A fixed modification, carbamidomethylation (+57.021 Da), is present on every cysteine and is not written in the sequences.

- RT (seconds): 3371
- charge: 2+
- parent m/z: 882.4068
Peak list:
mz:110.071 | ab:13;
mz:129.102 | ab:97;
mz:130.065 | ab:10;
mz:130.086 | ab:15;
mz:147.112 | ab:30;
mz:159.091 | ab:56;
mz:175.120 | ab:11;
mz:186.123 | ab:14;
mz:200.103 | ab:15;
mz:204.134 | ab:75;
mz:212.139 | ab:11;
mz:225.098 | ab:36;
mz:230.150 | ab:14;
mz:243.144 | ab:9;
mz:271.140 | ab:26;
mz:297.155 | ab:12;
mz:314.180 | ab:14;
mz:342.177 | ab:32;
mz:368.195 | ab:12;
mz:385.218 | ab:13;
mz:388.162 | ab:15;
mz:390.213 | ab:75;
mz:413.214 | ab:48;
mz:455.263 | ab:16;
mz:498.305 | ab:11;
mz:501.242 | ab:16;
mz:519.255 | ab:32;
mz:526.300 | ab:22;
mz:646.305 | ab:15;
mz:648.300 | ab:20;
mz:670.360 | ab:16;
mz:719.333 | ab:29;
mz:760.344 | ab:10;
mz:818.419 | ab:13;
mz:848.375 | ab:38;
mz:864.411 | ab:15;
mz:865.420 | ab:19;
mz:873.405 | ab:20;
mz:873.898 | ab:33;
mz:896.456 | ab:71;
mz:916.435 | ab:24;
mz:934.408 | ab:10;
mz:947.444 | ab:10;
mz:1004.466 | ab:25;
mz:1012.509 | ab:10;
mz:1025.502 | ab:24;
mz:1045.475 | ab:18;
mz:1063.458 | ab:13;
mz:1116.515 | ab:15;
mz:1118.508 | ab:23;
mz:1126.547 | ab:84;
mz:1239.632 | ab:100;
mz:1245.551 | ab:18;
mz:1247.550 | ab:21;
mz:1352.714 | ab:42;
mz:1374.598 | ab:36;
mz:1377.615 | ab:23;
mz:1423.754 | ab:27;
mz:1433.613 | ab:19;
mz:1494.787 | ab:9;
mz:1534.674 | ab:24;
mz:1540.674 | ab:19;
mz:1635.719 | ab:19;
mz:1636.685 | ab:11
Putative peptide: KTTGEENGVEAEEWGK
How sure: 0.99
Modified residues: none; Error: -1.1 ppm; Stretches of unproven order: G4-E5
Marked peaks: 129.102 -> y_1-H2O, 130.086 -> y_1-NH3, 147.112 -> y_1, 159.091 -> W immonium, 186.123 -> y_2-H2O, 204.134 -> y_2, 212.139 -> b_2-H2O, 230.150 -> b_2, 271.140 -> int. NGV, 390.213 -> y_3, 501.242 -> y_4-H2O, 519.255 -> y_4, 646.305 -> b_6, 648.300 -> y_5, 719.333 -> y_6, 760.344 -> b_7, 848.375 -> y_7, 873.405 -> prec-H2O^2, 873.898 -> prec-NH3^2, 916.435 -> b_9, 947.444 -> y_8, 1004.466 -> y_9, 1045.475 -> b_10, 1116.515 -> b_11, 1118.508 -> y_10, 1245.551 -> b_12, 1247.550 -> y_11, 1374.598 -> b_13, 1433.613 -> y_13, 1534.674 -> y_14, 1635.719 -> y_15

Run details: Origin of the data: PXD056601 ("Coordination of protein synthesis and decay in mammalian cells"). Origin (species): Mus musculus. Proteins were subjected to digestion with trypsin. Acquired on Orbitrap Exploris 480 with HCD.